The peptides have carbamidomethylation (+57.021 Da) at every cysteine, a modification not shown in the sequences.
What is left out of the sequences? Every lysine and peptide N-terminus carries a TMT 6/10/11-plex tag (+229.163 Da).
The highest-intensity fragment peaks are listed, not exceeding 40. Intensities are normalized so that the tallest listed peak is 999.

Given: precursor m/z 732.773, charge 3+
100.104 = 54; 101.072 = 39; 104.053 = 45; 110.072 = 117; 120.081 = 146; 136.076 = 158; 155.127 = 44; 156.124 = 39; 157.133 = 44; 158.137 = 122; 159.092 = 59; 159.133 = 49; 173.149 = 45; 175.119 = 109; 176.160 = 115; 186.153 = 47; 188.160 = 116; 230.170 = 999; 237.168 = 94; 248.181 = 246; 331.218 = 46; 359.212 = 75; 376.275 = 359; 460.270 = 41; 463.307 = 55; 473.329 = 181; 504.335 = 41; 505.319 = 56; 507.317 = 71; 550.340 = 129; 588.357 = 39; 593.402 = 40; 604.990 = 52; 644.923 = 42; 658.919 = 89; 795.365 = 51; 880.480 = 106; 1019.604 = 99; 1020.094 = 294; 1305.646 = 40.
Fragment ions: y1 at 376.28, y2 at 507.32, y5 at 880.48, b5++ at 658.92, imm(M) at 104.05, imm(F) at 120.08, imm(W) at 159.09, intact tag at 230.17
Suggested sequence: GKWEKPFEMK
Probability: 90%
Mods: only the fixed ones; Molecular formula: C92[13C]16H170N18[15N]4O23S; Cleavages seen: 3 of 9; Precursor neutral mass: 2195.297 Da

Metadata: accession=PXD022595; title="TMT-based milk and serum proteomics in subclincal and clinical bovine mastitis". This one is from Bos taurus. The sample: material: serum. Protein digestion was performed with trypsin. Instrument of acquisition: Q Exactive.